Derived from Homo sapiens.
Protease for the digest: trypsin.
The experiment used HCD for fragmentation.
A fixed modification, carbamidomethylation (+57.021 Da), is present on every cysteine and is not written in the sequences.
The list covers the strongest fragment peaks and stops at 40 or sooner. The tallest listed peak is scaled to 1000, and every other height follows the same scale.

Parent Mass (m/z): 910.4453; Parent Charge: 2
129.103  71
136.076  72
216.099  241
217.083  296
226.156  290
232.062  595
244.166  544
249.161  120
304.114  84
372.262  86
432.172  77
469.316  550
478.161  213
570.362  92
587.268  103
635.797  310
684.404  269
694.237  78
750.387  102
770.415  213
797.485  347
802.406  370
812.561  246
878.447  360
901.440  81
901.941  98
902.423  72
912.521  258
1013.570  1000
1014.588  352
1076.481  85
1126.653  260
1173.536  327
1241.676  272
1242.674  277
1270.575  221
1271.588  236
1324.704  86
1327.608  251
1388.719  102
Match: SESQM(+15.99)DITDINTPKPK
Conf.: 0.99
Modified residues: oxidation on M5; Mass error: +5.0 ppm; Matched intensity: 66%; Bonds covered: 13 of 15; From protein: Neprilysin (MME, P08473); Protein's organism: Homo sapiens; Order taken from the database: S1-E2, P15-K16
Peak labels:
129.103  71 = y1-H2O
136.076  72 = none
216.099  241 = SQ internal
217.083  296 = b2
226.156  290 = y2-H2O
232.062  595 = none
244.166  544 = y2
249.161  120 = none
304.114  84 = b3
372.262  86 = y3
432.172  77 = b4
469.316  550 = y4
478.161  213 = SQM(+15.99)D internal
570.362  92 = y5
587.268  103 = none
635.797  310 = none
684.404  269 = y6
694.237  78 = b6
750.387  102 = y13-NH3++
770.415  213 = none
797.485  347 = y7
802.406  370 = y14++
812.561  246 = none
878.447  360 = precursor-CH4SO++
901.440  81 = precursor-H2O++
901.941  98 = precursor-NH3++
902.423  72 = none
912.521  258 = y8
1013.570  1000 = y9
1014.588  352 = none
1076.481  85 = none
1126.653  260 = y10
1173.536  327 = none
1241.676  272 = y11
1242.674  277 = y11 iso1
1270.575  221 = none
1271.588  236 = none
1324.704  86 = none
1327.608  251 = none
1388.719  102 = y12